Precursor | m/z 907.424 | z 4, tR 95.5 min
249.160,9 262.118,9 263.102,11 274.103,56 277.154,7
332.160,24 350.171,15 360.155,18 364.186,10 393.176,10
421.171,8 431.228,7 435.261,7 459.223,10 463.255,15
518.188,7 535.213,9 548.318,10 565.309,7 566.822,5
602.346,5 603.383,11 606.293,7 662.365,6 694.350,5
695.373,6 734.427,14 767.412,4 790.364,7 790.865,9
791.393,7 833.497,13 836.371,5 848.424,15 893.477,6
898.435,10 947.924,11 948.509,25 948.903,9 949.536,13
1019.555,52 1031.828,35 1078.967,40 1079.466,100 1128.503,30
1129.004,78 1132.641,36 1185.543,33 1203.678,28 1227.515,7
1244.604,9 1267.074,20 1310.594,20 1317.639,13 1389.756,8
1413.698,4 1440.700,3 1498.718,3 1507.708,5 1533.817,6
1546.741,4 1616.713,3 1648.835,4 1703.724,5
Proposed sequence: SADFNPDFVFTEKEGMYDGSWALADVMSQLKK (0.90)
PTMs: none | Protein: Probable ATP-dependent RNA helicase DDX27 (Ddx27, Q921N6) | Location: 48-79 | Organism: Mus musculus | Residues the ladder does not order: S1-D3, P6-D7, F8-V9, F10-Y17, G19-S20, S28-K32
Assigned peaks: b3 274.103, int. PDF 360.155, a4 393.176, b4 421.171, int. PDFV 459.223, b5-NH3 518.188, b5 535.213, y10^2 566.822, y11^2 602.346, y5 603.383, int. PDFVF 606.293, y12^2 695.373, y6 734.427, y14^2 767.412, y7 833.497, y8 948.509, y9 1019.555, y10 1132.641, y11 1203.678, y23^2 1317.639, y12 1389.756, y25^2 1440.700, y14 1533.817, y27^2 1546.741, y15 1648.835
Likely interfering peptide: VSYLVFDEADRMFDMGFEYQVR, charge 3, m/z 906.42; its peaks: b3 350.171, b4 463.255, y4 565.309, y5 694.350

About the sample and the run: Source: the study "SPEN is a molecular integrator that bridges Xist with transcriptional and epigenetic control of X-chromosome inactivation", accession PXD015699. The biological source of the sample is Mus musculus. Nuclear extracts from 50 million cells, sonication and Benzonase digestion, overnight GFP-trap magnetic agarose immunoprecipitation, five washes. Recorded for this sample: material: nuclear extract; extract: GFP-trap immunoprecipitate. The peptides result from digestion with trypsin. Measured on Q Exactive HF-X (HCD).